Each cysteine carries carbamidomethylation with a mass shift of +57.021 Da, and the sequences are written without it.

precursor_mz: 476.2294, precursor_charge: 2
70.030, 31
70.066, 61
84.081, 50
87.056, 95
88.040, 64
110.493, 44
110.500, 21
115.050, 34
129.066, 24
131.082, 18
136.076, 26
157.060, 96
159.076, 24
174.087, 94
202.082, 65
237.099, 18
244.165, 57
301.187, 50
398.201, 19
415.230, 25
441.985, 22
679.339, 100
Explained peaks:
y2: 244.165
y3: 301.187
y4: 415.230
y6: 679.339
b2: 202.082
y4-NH3: 398.201
a1: 87.056
a2: 174.087
int. SA-CO: 131.082
int. SA: 159.076
immonium P: 70.066
immonium K-NH3: 84.081
immonium Y: 136.076
Best hit: NSATYNGPK
Reliability: confident
Elemental formula: C40H62N12O15 | Precursor mass error: -1.6 ppm | Share of listed intensity explained: 66% | Cleavages seen: 5 of 8 | Neutral mass: 950.444 Da | Residues whose order the peaks leave open: N1-S2, T4-Y5, P8-K9

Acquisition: Organism of origin: Homo sapiens. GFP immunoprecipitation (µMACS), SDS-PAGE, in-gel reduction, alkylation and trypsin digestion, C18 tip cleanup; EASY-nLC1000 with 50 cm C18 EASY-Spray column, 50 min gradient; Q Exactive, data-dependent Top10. Digestion: trypsin. Data were collected with HCD fragmentation on Q Exactive.